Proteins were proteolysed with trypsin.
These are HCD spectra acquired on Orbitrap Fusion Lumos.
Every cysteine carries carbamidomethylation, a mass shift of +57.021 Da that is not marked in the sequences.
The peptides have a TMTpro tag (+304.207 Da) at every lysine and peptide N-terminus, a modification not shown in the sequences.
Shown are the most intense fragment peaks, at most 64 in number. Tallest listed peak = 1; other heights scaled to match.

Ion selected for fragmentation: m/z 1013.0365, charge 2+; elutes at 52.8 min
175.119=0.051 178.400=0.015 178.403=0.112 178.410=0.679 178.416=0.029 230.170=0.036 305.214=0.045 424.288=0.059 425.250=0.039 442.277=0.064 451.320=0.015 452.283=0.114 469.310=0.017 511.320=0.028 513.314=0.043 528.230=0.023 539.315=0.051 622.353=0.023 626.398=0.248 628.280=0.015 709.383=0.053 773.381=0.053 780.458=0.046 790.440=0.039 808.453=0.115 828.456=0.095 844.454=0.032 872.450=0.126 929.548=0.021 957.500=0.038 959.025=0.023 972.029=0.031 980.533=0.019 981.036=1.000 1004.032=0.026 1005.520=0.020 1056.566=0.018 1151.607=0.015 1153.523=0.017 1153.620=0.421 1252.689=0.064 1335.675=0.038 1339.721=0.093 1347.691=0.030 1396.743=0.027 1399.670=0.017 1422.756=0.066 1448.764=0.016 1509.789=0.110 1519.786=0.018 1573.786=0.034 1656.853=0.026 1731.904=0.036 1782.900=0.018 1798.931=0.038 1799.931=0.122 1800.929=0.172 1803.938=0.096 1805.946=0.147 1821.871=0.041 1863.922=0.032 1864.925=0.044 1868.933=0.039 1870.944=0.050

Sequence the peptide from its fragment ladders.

Precursor record: m/z 1013.0365 | charge 2+ | neutral mass 2024.058 Da.

Take water plus a proton (19.018) as the start and read the y series from the C-terminus:
y1 175.119: +156.101 = R
y(n) 442.277: +267.158 = an unresolved gap
y(n) 513.314: +71.037 = A
y(n) 626.398: +113.084 = L/I
y(n) 828.456: +202.058 = a gap (could be A + M, or D + S, in either order)
y(n) 957.500: +129.044 = E
y(n) 1056.566: +99.066 = V
y(n) 1153.620: +97.054 = P
y(n) 1252.689: +99.069 = V
y(n) 1339.721: +87.032 = S
y(n) 1573.786: +234.065 = a gap (could be M(+15.99) + S, in either order)
From the end of the y ladder to the whole peptide (MH+): 451.28 = F with the terminal +304.21

b ions read from the N-terminal end; the starting point is a proton (1.007):
b1 452.283: +451.276 = F with the terminal +304.21
b2 539.315: +87.032 = S
b4 773.381: +234.066 = a gap (could be M(+15.99) + S, in either order)
b5 872.450: +99.069 = V
b(n) 1399.670: +527.220 = an unresolved gap

Across the two ladders, b 539.315 to the complement of y 1339.721: 147.04 = M(+15.99)

Sequence with mass gaps: FSM(ox)SVPVE<202.058>LA<267.158>R. Each L may be isoleucine.

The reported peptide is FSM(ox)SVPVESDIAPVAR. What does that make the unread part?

202.058: SD, 202.059 by calculation
267.158: PVA, 267.158 by calculation
Whole peptide: calculated 2024.057 Da, measured 2024.058.

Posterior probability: 0.99
Assigned peaks: 981.036 (precursor-64^2+); 1153.620 (y11); 626.398 (y6); 872.450 (b5); 808.453 (b5-64); 452.283 (b1); 1509.789 (y15-64); 828.456 (y8); 1339.721 (y13); 1422.756 (y14-64); 442.277 (y4); 1252.689 (y12); 424.288 (a1); 773.381 (b4); 709.383 (b4-64); 175.119 (y1); 539.315 (b2); 305.214 (whole tag); 513.314 (y5); 425.250 (y4-17); 957.500 (y9); 1335.675 (b10-64); 1573.786 (y15); 844.454 (a5); 511.320 (a2); 1004.032 (precursor-18^2+); 528.230 (internal-PVESD); 622.353 (b3-64); 1519.786 (b12-64); 1056.566 (y10); 1399.670 (b10); 1448.764 (b11-64)